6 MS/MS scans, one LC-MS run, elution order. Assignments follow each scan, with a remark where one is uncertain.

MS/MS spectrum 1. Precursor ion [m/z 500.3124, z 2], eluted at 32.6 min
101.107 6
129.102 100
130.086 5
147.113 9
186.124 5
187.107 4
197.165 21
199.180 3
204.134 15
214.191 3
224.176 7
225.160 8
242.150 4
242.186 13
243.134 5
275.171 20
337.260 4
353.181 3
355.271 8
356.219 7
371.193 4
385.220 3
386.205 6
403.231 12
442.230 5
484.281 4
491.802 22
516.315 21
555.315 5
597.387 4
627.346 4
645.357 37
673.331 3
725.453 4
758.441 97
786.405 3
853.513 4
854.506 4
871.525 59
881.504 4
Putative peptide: KLIELQAGK
How sure: 99%
PTMs: none | Precursor error: -2.2 ppm | Source protein: Glucosidase 2 subunit beta (PRKCSH, P14314) | Species: Homo sapiens
Identified fragments:
* 101.107 = a1
* 129.102 = y1-H2O
* 130.086 = y1-NH3
* 147.113 = y1
* 186.124 = y2-H2O
* 187.107 = y2-NH3
* 204.134 = y2
* 214.191 = a2
* 224.176 = b2-H2O
* 225.160 = b2-NH3
* 242.150 = int. LQ
* 242.186 = b2
* 243.134 = int. IE
* 275.171 = y3
* 337.260 = b3-H2O
* 353.181 = int. ELQ-H2O
* 355.271 = b3
* 356.219 = int. LIE
* 371.193 = int. ELQ
* 385.220 = y4-H2O
* 386.205 = y4-NH3
* 403.231 = y4
* 442.230 = int. ELQA
* 491.802 = parent-NH3^2+
* 516.315 = y5
* 627.346 = y6-H2O
* 645.357 = y6
* 725.453 = b6
* 758.441 = y7
* 853.513 = b8
* 854.506 = y8-NH3
* 871.525 = y8

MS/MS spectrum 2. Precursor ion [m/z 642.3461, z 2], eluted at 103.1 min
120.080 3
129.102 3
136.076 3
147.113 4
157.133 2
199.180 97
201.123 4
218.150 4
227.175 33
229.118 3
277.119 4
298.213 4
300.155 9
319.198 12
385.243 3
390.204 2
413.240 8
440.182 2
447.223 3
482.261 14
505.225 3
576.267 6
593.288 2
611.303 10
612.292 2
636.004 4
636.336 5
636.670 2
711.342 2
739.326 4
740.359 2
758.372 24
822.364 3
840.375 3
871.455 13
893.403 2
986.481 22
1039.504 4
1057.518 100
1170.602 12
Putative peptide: IIADIFEYTAK
How sure: 99%
PTMs: none | Precursor error: -2.5 ppm | Source protein: Methylmalonyl-CoA mutase, mitochondrial (MMUT, P22033) | Species: Homo sapiens
Identified fragments:
* 120.080 = Imm-F
* 129.102 = y1-H2O
* 136.076 = Imm-Y
* 147.113 = y1
* 199.180 = a2
* 201.123 = y2-NH3
* 218.150 = y2
* 227.175 = b2
* 229.118 = int. DI
* 277.119 = int. FE
* 298.213 = b3
* 300.155 = int. IAD
* 319.198 = y3
* 385.243 = a4
* 390.204 = int. IFE
* 413.240 = b4
* 440.182 = int. FEY
* 447.223 = int. ADIF
* 482.261 = y4
* 593.288 = y5-H2O
* 611.303 = y5
* 740.359 = y6-H2O
* 758.372 = y6
* 871.455 = y7
* 986.481 = y8
* 1039.504 = y9-H2O
* 1057.518 = y9
* 1170.602 = y10

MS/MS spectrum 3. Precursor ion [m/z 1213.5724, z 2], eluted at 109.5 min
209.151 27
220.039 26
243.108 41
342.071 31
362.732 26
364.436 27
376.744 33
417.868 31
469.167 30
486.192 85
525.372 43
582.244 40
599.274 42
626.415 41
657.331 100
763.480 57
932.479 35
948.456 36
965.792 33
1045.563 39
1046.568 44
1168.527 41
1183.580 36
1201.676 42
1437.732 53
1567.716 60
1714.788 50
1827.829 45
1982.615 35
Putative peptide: NQNEIIFGLNDGYYGAPFEHK
How sure: 90%
PTMs: none | Precursor error: -1.5 ppm | Source protein: UV radiation resistance-associated gene protein (UVRAG, Q9P2Y5) | Species: Homo sapiens
Identified fragments:
* 243.108 = b2
* 469.167 = b4-NH3
* 486.192 = b4
* 582.244 = b5-NH3
* 599.274 = b5
* 657.331 = y5
* 948.456 = y8
* 1168.527 = y10
* 1567.716 = y14
* 1714.788 = y15

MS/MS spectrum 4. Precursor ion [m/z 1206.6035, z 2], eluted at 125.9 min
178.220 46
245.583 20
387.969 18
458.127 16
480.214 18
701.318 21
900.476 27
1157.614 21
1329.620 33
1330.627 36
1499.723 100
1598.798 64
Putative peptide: QADC(+57.02)ILIVGLGDQEPTVGELER
How sure: 60%
Other candidates: other (confidence 40%)
Identified fragments:
* 458.127 = b4-NH3
* 701.318 = b6
* 900.476 = y8
* 1329.620 = y12
* 1330.627 = y12 iso1
* 1499.723 = y14
* 1598.798 = y15

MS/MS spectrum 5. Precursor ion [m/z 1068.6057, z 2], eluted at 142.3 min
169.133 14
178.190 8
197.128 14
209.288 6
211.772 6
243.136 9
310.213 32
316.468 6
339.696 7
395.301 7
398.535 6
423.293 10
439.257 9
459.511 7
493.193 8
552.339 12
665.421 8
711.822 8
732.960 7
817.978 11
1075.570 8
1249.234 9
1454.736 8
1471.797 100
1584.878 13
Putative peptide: LEPVLLPGEIVVNEVNFVR
How sure: 90%
PTMs: none | Precursor error: -1.0 ppm | Source protein: Myotubularin-related protein 10 (MTMR10, Q9NXD2) | Species: Homo sapiens
Identified fragments:
* 169.133 = int. PV-CO
* 197.128 = int. PV
* 243.136 = b2
* 310.213 = int. PVL
* 439.257 = b4
* 552.339 = b5
* 665.421 = b6
* 1471.797 = y13
* 1584.878 = y14

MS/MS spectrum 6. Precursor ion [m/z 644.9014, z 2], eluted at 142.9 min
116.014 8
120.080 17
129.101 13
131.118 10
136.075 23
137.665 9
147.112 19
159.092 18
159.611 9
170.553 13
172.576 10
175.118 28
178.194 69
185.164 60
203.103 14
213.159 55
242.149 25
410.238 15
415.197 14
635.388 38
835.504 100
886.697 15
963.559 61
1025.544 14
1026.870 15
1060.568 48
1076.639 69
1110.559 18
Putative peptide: LVLQSLFSLIR
How sure: 99%
PTMs: none | Precursor error: -2.5 ppm | Source protein: Consortin (CNST, Q6PJW8) | Species: Homo sapiens
Identified fragments:
* 120.080 = Imm-F
* 175.118 = y1
* 185.164 = a2
* 213.159 = b2
* 242.149 = int. LQ
* 635.388 = y5
* 835.504 = y7
* 963.559 = y8
* 1076.639 = y9

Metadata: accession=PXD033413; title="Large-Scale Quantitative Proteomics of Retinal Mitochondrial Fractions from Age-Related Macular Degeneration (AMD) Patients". Taxonomy: Homo sapiens. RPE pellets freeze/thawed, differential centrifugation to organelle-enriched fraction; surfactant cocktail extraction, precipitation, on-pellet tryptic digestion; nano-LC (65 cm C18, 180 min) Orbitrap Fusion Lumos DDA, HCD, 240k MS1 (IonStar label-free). Sample conditions: material: retinal pigment epithelium, organelle-enriched fraction; clinical group: early AMD (Minnesota Grading System stage 2). The proteins underwent trypsin digestion. The peptides were measured on Orbitrap Fusion Lumos.